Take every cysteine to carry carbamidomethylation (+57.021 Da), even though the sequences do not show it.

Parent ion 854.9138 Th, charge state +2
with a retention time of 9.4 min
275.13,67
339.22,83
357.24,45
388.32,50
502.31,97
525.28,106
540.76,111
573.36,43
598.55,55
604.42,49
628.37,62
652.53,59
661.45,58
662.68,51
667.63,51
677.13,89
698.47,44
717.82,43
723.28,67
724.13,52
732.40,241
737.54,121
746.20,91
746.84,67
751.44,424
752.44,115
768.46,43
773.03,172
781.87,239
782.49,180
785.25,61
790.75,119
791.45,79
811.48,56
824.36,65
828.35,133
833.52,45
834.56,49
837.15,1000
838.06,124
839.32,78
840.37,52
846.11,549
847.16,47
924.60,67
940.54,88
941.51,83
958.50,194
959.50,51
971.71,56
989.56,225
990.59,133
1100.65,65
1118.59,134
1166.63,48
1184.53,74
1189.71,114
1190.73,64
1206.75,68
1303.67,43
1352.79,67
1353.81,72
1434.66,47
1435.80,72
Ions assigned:
275.13 → y3
339.22 → b3-H2O
357.24 → b3
388.32 → y4
502.31 → b4-H2O
525.28 → y5
573.36 → b5-H2O
677.13 → y12(2+)
737.54 → b13-H2O(2+)
751.44 → y7
752.44 → y7+i
773.03 → b14-H2O(2+)
790.75 → y14(2+)
834.56 → y8-H2O
839.32 → b7-H2O
846.11 → precursor-H2O(2+)
940.54 → b8-H2O
958.50 → b8
959.50 → b8+i
989.56 → y9
990.59 → y9+i
1100.65 → y10-H2O
1118.59 → y10
1166.63 → b10-H2O
1184.53 → b10
1189.71 → y11
1190.73 → y11+i
1303.67 → b11-H2O
1352.79 → y12
1434.66 → b12
Match: EVQYAEHTPEHIGAK, probability 0.99
Modified residues: none
Calculated mass: 1707.8216 Da
Precursor error: -5.0 ppm
Intensity explained: 49%
Cleavages seen: 9 of 14
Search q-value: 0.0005
Species: Trypanosoma brucei
Neutral mass: 1707.813 Da
Order not shown by the fragments: V2-Q3, H7-T8, P9-E10, G13-K15

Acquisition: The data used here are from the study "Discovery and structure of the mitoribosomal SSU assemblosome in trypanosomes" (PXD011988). Species sampled: Trypanosoma brucei brucei TREU927. Sample conditions: strain: TREU927; material: affinity-purified mitoribosomal small subunit assembly intermediate. Proteins were digested with trypsin. Acquisition instrument: LTQ Orbitrap Elite. Expect fragment mass errors of up to 0.5 m/z.